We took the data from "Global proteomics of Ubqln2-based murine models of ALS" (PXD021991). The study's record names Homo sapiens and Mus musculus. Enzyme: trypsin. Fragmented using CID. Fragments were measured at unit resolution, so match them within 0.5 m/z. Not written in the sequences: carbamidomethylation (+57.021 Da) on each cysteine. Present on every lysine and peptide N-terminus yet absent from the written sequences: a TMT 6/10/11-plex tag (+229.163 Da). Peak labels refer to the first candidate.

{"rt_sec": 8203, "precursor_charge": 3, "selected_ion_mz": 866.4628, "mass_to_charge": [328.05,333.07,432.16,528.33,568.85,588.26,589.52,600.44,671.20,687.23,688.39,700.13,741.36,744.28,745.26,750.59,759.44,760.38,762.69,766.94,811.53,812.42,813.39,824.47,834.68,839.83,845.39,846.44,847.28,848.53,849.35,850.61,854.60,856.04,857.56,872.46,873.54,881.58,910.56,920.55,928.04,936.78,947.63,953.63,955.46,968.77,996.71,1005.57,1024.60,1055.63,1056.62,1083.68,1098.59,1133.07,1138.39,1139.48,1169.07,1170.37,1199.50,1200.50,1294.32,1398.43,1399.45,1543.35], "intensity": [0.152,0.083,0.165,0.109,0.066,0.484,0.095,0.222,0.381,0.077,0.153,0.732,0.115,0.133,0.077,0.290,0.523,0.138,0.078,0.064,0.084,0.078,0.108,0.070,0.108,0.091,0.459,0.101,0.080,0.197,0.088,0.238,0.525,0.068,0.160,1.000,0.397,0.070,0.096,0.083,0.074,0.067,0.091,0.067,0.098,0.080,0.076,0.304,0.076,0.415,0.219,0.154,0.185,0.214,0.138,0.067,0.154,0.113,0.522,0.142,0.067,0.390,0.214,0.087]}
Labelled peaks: 333.07 -> y3 | 432.16 -> y4 | 588.26 -> y6 | 687.23 -> y7 | 744.28 -> y8 | 845.39 -> y9 | 1055.63 -> y11 | 528.33 -> y11++ | 1170.37 -> y12 | 1398.43 -> y14 | 700.13 -> y14++ | 750.59 -> y15++ | 955.46 -> y19++ | 688.39 -> b4 | 759.44 -> b5 | 872.46 -> b6 | 1098.59 -> b8 | 1199.50 -> b9 | 600.44 -> b9++ | 1005.57 -> b17++ | 1083.68 -> b19++ | 1133.07 -> b20++ | 1169.07 -> b21++ | 762.69 -> b12-H2O++ | 811.53 -> b13-H2O++ | 996.71 -> b17-H2O++ | 741.36 -> b5-H2O or y15-H2O++ | 854.60 -> y17-H2O++ or b6-H2O | 745.26 -> y8 isotope | 760.38 -> b5 isotope | 846.44 -> y9 isotope | 873.54 -> b6 isotope | 1056.62 -> y11 isotope | 1200.50 -> b9 isotope | 1399.45 -> y14 isotope
Best candidate: ELSEALPETPMDPITGVGVVASR - 99%
Chemical formula: C110[13C]4H190N27[15N]O38S; Monoisotopic mass: 2596.3621 Da; Precursor error: +1.7 ppm; Share of listed intensity explained: 75%; Bonds covered: 14 of 22; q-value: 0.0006; Organism: Mus musculus